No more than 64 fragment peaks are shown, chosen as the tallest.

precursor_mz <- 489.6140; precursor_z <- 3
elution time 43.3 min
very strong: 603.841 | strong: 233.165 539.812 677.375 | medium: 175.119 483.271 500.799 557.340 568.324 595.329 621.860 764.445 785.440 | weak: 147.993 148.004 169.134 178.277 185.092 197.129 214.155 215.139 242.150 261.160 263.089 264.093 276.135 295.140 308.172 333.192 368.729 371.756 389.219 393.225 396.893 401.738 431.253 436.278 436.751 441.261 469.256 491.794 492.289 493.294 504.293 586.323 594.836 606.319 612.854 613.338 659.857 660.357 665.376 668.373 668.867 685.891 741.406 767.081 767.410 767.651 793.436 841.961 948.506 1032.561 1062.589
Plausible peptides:
- LFQLYPRNFLR - almost certain
Mods: none; Chemical formula: C71H107N19O15; Calculated mass: 1465.8194 Da; Error: +0.5 ppm; Intensity explained: 58%; Bonds covered: 7 of 10; From protein: Large ribosomal subunit protein mL41 (MRPL41, Q8IXM3); Organism: Homo sapiens
Identified fragments:
y1+: 175.119
int QL-CO: 214.155
a2+: 233.165
int QL: 242.150
b2+: 261.160
int FQ: 276.135
b3+: 389.219
y6-NH3++: 393.225
y6++: 401.738
y7++: 483.271
y8++: 539.812
y9-NH3++: 595.329
y9++: 603.841
y10-NH3++: 668.867
y10++: 677.375
y6-NH3+: 785.440
y7-NH3+: 948.506
b8+: 1032.561
Likely interfering peptide: FIAHVPVPSQQEIEEALVRRK, charge 5, m/z 490.08; its peaks: b4+ 469.256, b5+ 568.324, b6+ 665.376, b7+ 764.445

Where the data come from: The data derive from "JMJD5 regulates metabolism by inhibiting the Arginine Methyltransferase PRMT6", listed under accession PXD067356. Species in the dataset: Homo sapiens and Mus musculus. The study asks how the dioxygenase JMJD5 acts on its targets and identifies arginine hydroxylation of ISY1, which then inhibits PRMT6. These runs analyse ISY1 in the presence of wild-type or catalytically dead JMJD5, in triplicate, presumably to detect the JMJD5-dependent hydroxylation. Recorded for this sample: genotype: JMJD5 wild type. The protease here was trypsin. Recorded with HCD fragmentation (instrument: Orbitrap Fusion Lumos).